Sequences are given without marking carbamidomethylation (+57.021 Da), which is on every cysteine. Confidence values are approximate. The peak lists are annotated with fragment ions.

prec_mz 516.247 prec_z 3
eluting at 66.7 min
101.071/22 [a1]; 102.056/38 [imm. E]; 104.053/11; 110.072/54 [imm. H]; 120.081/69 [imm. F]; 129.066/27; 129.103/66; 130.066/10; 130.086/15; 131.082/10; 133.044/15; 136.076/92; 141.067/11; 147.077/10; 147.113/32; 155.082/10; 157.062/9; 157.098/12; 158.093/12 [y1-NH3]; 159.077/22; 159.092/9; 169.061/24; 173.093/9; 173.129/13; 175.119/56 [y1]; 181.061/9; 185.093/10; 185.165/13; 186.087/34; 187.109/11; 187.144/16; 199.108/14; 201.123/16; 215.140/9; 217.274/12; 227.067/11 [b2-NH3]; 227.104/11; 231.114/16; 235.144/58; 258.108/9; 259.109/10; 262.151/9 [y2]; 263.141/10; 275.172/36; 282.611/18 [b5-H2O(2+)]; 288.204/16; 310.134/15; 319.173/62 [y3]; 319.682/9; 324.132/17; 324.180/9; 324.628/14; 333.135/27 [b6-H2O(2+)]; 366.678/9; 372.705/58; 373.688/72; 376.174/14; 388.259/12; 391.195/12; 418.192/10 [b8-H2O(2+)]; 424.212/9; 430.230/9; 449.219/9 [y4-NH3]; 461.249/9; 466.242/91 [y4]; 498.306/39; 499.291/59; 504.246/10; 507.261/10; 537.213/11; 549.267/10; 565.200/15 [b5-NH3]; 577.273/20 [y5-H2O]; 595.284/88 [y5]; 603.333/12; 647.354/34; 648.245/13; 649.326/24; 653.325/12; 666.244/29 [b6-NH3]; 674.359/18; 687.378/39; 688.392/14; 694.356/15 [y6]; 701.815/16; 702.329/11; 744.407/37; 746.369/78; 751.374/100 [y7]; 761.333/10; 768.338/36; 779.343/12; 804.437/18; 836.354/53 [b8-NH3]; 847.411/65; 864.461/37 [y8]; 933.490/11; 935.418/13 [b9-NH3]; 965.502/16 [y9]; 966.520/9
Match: QDSNHTIGVEFGSR
Probability: 0.99
Mods: none
Monoisotopic mass: 1545.7172 Da
Share of listed intensity explained: 35%
Bonds covered: 9 of 13
From protein: Ras-related protein Rab-4B (RAB4B, P61018)
Order taken from the database: Q1-H5

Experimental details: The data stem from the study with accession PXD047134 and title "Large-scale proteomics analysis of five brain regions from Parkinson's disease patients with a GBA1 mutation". Sample origin: Homo sapiens. Recorded for this sample: material: brain tissue; clinical group: idiopathic Parkinson's disease. Digestion protease: trypsin. Data were collected with HCD fragmentation on Q Exactive HF.